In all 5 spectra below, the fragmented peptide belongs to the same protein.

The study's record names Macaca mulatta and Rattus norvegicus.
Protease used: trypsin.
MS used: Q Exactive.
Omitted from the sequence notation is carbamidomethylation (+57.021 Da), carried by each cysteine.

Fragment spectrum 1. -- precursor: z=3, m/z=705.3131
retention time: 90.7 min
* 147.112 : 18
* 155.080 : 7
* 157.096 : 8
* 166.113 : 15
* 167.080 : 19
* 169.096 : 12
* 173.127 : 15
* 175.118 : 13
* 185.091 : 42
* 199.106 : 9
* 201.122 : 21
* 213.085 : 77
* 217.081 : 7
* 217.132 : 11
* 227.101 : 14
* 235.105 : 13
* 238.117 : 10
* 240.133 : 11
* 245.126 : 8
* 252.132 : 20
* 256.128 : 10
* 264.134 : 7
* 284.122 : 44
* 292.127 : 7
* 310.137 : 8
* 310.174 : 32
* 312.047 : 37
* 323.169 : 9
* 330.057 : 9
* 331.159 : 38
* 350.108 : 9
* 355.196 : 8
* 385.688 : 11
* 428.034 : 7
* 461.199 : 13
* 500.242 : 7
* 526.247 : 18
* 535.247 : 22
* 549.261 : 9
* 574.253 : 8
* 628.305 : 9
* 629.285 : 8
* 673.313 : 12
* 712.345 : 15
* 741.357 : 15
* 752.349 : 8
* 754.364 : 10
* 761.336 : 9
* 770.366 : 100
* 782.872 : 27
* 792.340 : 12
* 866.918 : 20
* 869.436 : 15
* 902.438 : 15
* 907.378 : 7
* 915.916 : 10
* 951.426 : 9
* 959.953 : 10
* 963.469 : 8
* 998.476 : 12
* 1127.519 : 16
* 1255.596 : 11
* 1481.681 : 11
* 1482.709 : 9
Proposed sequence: PDAPAT[Phospho]PEKEEVPFSEYK, probability 0.99
What each peak is: y1 at 147.112, int AP at 169.096, a2 at 185.091, int PE-CO at 199.106, b2 at 213.085, int SE at 217.081, int PF-CO at 217.132, int PE at 227.101, int FS at 235.105, int APA at 240.133, int PF at 245.126, a3 at 256.128, b3 at 284.122, y2 at 310.174, int PAT[Phospho] at 350.108, int PEK at 355.196, y6^2+ at 385.688, int PFSE at 461.199, y4 at 526.247, b6-H3PO4 at 535.247, y10^2+ at 628.305, y5 at 673.313, int PEKEEV at 712.345, y12^2+ at 741.357, y6-H2O at 752.349, b8-H3PO4 at 761.336, y6 at 770.366, y13-H3PO4^2+ at 782.872, y15-H3PO4^2+ at 866.918, y7 at 869.436, y16-H3PO4^2+ at 902.438, y15^2+ at 915.916, y16^2+ at 951.426, y17-H3PO4^2+ at 959.953, y8 at 998.476, y9 at 1127.519

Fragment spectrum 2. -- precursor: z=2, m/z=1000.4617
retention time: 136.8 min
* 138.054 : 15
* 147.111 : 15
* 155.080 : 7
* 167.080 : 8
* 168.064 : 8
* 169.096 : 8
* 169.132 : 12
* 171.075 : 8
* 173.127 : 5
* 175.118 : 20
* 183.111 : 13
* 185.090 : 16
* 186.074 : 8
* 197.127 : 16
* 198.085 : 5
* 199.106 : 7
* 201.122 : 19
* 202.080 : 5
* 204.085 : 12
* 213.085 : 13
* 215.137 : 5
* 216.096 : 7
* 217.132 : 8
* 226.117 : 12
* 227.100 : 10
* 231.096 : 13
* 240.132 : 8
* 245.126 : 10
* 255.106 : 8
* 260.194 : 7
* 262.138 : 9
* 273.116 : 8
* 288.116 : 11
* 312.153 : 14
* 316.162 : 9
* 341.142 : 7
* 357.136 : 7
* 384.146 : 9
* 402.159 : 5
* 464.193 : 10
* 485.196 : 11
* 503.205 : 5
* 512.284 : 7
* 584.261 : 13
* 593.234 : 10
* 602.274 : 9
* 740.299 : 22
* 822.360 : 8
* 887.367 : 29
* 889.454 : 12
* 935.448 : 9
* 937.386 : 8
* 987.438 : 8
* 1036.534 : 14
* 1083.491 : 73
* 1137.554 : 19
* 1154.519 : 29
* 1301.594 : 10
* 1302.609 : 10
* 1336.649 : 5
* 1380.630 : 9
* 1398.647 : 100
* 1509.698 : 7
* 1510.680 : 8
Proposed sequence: VTEGSQPFAPVFFQ[Deamidated]SDDK, probability 0.99
What each peak is: y1 at 147.111, int AP at 169.096, int PV-CO at 169.132, a2 at 173.127, b2-H2O at 183.111, int PV at 197.127, int SQ-H2O at 198.085, b2 at 201.122, int TE-H2O at 213.085, int SQ at 216.096, int PF-CO at 217.132, int QP at 226.117, int TE at 231.096, int PF at 245.126, int GSQ-H2O at 255.106, y2 at 262.138, int GSQ at 273.116, int TEG at 288.116, b3-H2O at 312.153, int PFA at 316.162, int EGSQ at 402.159, y4 at 464.193, int PFAPV at 512.284, b6-H2O at 584.261, y5 at 593.234, b6 at 602.274, y6 at 740.299, y7 at 887.367, y9 at 1083.491, y10 at 1154.519, y11 at 1301.594, y12-H2O at 1380.630, y12 at 1398.647

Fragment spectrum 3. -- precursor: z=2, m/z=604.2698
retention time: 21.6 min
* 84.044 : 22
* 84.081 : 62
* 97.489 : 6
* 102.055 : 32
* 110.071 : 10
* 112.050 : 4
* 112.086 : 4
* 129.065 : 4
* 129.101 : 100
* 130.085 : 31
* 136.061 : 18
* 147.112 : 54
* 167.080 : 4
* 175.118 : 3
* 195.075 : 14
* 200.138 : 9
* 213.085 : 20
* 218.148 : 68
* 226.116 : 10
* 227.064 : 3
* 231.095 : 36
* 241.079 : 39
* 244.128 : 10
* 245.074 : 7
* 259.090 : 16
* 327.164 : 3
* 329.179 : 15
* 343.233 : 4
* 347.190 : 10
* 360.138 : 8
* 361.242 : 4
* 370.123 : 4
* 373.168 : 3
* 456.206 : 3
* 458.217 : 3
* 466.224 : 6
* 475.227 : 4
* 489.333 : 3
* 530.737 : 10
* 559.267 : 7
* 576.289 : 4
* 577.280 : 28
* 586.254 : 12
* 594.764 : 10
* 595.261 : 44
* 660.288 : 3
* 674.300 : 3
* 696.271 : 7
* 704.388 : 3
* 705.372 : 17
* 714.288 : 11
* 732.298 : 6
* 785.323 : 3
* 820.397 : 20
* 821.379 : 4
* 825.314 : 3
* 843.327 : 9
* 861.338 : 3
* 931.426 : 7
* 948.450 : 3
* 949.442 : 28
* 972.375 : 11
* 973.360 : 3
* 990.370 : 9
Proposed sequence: EEEDKTEQ[Deamidated]AK, probability 0.99
What each peak is: Imm-E-H2O at 84.044, Imm-K-NH3 at 84.081, a1 at 102.055, y1-H2O at 129.101, y1-NH3 at 130.085, y1 at 147.112, y2-H2O at 200.138, y2 at 218.148, int ED-H2O at 227.064, a2 at 231.095, b2-H2O at 241.079, int DK at 244.128, int ED at 245.074, b2 at 259.090, y3-H2O at 329.179, y3 at 347.190, a3 at 360.138, b3-H2O at 370.123, int EDK at 373.168, y4-H2O at 458.217, y8-H2O^2+ at 466.224, y8^2+ at 475.227, y9-H2O^2+ at 530.737, y5-H2O at 559.267, y5 at 577.280, precursor-H2O^2+ at 595.261, y6 at 705.372, b6-H2O at 714.288, b6 at 732.298, y7 at 820.397, b7-H2O at 843.327, b7 at 861.338, y8-H2O at 931.426, y8 at 949.442, b8-H2O at 972.375, b8-NH3 at 973.360, b8 at 990.370

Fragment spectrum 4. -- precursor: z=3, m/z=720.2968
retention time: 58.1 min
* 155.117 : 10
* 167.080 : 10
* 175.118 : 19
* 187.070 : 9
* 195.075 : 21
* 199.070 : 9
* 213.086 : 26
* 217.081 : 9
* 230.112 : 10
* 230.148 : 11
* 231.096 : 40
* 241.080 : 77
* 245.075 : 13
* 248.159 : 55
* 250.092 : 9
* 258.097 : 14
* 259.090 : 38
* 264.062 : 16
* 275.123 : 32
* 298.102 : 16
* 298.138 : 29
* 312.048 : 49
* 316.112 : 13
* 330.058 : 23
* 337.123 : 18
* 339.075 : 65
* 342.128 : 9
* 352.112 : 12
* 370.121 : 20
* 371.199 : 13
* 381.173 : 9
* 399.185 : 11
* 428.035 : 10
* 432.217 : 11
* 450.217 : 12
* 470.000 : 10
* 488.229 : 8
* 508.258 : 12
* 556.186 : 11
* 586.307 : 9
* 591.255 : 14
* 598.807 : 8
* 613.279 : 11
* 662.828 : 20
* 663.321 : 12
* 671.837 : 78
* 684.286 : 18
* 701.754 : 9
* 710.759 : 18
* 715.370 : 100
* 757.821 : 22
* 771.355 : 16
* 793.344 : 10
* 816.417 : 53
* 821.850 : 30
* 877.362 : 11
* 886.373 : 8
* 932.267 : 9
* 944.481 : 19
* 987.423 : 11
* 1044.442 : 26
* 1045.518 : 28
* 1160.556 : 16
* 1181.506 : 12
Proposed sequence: EEEEGAFGEHGSQ[Deamidated]GTYSDTK, probability 0.98
What each peak is: y2-H2O at 230.148, a2 at 231.096, b2-H2O at 241.080, y2 at 248.159, b2 at 259.090, int EEG-H2O at 298.102, y5-H2O^2+ at 298.138, int EEG at 316.112, b3-H2O at 370.121, y4 at 450.217, b5-H2O at 556.186, y11^2+ at 591.255, y5 at 613.279, y13^2+ at 684.286, y14^2+ at 757.821, y7 at 771.355, y15^2+ at 793.344, y16^2+ at 821.850, y17-H2O^2+ at 877.362, y17^2+ at 886.373, y9 at 987.423, y10 at 1044.442, y11 at 1181.506

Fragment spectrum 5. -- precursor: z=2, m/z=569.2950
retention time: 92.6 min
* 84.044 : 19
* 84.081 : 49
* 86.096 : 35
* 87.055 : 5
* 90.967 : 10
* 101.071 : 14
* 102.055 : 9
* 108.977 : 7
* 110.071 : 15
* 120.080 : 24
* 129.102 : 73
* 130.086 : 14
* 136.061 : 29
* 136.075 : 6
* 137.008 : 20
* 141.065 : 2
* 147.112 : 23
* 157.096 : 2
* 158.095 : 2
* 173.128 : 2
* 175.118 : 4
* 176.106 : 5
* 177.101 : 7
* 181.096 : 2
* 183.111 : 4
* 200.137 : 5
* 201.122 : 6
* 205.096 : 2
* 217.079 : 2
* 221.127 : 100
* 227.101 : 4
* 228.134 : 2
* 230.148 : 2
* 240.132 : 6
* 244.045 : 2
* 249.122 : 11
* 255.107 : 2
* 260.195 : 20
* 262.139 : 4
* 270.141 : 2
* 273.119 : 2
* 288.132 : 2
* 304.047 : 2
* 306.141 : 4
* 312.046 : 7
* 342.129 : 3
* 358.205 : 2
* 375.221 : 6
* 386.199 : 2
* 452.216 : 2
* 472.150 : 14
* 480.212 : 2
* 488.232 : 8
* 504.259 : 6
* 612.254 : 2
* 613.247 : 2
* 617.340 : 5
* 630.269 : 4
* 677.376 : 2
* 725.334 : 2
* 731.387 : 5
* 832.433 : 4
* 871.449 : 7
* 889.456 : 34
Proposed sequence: TFGTNLEDIK, probability 0.99
What each peak is: Imm-E-H2O at 84.044, Imm-K-NH3 at 84.081, Imm-L/I at 86.096, Imm-N at 87.055, Imm-E at 102.055, Imm-F at 120.080, y1-H2O at 129.102, y1-NH3 at 130.086, y1 at 147.112, int FG-CO at 177.101, int NL-CO at 200.137, int FG at 205.096, a2 at 221.127, int NL at 228.134, b2 at 249.122, int GTN-H2O at 255.107, y2 at 260.195, int GTN at 273.119, b3-H2O at 288.132, b3 at 306.141, y3 at 375.221, int GTNL at 386.199, y4 at 504.259, y5 at 617.340, y6 at 731.387, y7 at 832.433, y8-H2O at 871.449, y8 at 889.456

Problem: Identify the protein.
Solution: Microtubule-associated protein 2 (Map2, P15146, Rattus norvegicus).